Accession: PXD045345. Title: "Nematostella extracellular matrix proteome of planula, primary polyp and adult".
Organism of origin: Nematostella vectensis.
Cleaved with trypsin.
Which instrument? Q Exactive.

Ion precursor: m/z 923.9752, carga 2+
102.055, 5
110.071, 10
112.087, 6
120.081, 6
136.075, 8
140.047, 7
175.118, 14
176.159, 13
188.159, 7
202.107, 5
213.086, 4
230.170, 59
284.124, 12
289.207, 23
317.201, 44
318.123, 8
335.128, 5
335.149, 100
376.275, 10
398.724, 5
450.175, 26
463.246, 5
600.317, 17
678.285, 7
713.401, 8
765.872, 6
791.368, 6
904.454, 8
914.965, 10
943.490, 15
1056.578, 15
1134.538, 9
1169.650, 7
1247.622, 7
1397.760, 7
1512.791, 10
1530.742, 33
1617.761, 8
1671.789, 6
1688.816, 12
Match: (+229.16)-SPGEITELILDN(+0.98)C(+57.02)R
Conf.: confident, 99%
Chemical formula: C75[13C]4H132N19[15N]O28S
Precursor mass error: +0.7 ppm
Matched intensity: 81%
Bonds covered: 9 of 13
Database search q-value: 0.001
Measured neutral mass: 1845.936 Da
Fragment ions: 102.055 imm E; 112.087 imm R-NH3; 175.118 y1; 230.170 intact tag; 284.124 internal-PGE; 289.207 a1; 317.201 b1; 318.123 y2-NH3; 335.149 y2; 450.175 y3; 600.317 b4; 678.285 y5; 713.401 b5; 765.872 y13++; 791.368 y6; 904.454 y7; 914.965 precursor-H2O++; 943.490 b7; 1056.578 b8; 1134.538 y9; 1169.650 b9; 1247.622 y10; 1397.760 b11; 1512.791 b12; 1530.742 y13